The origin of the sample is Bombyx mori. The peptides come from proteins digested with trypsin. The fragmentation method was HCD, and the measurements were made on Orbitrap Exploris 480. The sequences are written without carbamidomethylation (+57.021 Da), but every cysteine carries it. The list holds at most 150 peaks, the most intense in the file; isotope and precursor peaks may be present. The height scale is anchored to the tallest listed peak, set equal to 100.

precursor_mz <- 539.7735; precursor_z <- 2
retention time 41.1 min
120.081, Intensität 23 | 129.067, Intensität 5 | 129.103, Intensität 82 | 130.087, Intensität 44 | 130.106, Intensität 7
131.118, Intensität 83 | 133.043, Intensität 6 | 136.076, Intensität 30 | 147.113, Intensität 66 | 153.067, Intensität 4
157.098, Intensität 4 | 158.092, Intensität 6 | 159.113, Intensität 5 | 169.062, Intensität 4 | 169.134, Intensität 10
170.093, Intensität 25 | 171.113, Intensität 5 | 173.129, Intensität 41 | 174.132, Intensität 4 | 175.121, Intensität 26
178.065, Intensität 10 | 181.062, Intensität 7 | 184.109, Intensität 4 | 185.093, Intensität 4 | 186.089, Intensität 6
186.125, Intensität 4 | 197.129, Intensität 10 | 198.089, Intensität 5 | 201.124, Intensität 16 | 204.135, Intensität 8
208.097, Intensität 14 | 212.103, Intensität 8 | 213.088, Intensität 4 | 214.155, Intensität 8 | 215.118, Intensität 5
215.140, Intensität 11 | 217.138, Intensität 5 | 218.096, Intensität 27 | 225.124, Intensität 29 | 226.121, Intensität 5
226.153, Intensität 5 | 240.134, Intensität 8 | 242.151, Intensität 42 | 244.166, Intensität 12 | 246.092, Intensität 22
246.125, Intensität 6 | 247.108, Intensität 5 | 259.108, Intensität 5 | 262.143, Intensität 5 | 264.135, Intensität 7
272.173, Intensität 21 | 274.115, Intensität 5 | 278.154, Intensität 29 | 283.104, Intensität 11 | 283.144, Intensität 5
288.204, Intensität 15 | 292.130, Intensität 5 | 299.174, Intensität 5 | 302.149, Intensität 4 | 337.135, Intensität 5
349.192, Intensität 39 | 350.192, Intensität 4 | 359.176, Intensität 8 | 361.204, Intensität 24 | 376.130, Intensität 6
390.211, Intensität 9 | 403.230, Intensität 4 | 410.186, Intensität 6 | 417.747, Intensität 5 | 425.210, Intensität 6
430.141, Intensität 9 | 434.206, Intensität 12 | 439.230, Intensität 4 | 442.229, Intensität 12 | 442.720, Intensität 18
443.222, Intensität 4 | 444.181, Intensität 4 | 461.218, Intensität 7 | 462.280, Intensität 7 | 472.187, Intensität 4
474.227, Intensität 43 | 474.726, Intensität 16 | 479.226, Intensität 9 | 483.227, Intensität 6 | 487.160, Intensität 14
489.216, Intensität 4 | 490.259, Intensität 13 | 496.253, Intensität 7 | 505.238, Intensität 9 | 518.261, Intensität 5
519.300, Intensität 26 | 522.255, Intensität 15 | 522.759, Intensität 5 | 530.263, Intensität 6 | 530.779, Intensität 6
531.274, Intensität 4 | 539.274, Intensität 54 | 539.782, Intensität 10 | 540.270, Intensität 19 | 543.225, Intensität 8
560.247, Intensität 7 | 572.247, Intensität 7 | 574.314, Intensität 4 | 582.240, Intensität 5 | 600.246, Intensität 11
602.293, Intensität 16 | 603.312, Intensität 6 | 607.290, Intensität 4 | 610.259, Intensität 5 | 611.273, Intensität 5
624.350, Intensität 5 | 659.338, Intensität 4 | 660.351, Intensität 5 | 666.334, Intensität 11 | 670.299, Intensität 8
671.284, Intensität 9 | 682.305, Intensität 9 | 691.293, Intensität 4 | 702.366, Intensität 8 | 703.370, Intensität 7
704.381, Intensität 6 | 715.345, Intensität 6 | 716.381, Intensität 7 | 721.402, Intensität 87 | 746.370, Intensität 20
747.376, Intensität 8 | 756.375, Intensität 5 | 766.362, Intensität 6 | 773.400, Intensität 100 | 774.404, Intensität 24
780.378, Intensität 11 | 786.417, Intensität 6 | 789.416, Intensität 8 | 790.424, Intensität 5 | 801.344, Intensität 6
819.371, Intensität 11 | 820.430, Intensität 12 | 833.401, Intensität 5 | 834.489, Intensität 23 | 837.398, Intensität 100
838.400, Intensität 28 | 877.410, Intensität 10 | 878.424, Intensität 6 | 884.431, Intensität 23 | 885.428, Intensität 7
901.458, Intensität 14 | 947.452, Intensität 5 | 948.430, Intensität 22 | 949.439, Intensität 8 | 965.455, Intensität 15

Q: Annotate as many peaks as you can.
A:
147.113  y1
278.154  y2
349.192  y3
462.280  y4
519.300  y5
666.334  y6
780.378  y7
837.398  y8
965.455  y9
483.227  y9++
242.151  b2
299.174  b3
560.247  b5
129.103  y1-H2O
130.087  y1-NH3
716.381  y7-CH4SO
773.400  y8-CH4SO
901.458  y9-CH4SO
948.430  y9-NH3
225.124  b2-NH3
496.253  b5-CH4SO
543.225  b5-NH3
600.246  b6-NH3
214.155  a2
376.130  int GNM(+15.99)G
130.106  y1-H2O isotope
350.192  y3 isotope
774.404  y8-CH4SO isotope
838.400  y8 isotope
949.439  y9-NH3 isotope

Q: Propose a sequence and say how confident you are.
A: IQGNM(+15.99)GLAMK (confidence 0.99)